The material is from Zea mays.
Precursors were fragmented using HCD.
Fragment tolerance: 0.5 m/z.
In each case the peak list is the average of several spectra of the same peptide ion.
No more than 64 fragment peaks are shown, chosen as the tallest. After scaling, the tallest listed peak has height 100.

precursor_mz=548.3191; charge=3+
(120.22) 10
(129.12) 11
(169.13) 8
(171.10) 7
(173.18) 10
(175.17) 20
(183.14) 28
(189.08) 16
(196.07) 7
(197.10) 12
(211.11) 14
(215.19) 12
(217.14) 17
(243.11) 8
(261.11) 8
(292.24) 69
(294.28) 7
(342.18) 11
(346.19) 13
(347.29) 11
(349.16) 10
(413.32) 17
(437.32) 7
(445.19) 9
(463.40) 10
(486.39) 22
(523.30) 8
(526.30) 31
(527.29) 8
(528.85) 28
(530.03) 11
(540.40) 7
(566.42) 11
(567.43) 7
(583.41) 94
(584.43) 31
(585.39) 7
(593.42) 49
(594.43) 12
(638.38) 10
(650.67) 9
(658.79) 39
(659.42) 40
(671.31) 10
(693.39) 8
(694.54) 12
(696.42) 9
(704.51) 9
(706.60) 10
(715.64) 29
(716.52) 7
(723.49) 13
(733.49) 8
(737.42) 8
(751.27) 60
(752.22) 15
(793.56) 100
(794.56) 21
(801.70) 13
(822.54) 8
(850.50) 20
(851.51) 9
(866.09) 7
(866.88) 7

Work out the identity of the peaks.
y1 (175.17), y4 (486.39), y5 (583.41), y5^2 (292.24), y6 (696.42), y7 (793.56), b3 (342.18), b4 (413.32), b5 (526.30), b7 (694.54), b9 (850.50), y5-NH3 (566.42), b8-H2O (733.49), immonium F (120.22), b5 isotope (527.29), y5 isotope (584.43), y7 isotope (794.56), b9 isotope (851.51)

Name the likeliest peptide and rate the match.
FHGALPAGVPLPPTLR (99%)

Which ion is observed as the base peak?
The signal at m/z 793.56 corresponds to y7, namely the last 7 residues (PLPPTLR), charge 1+.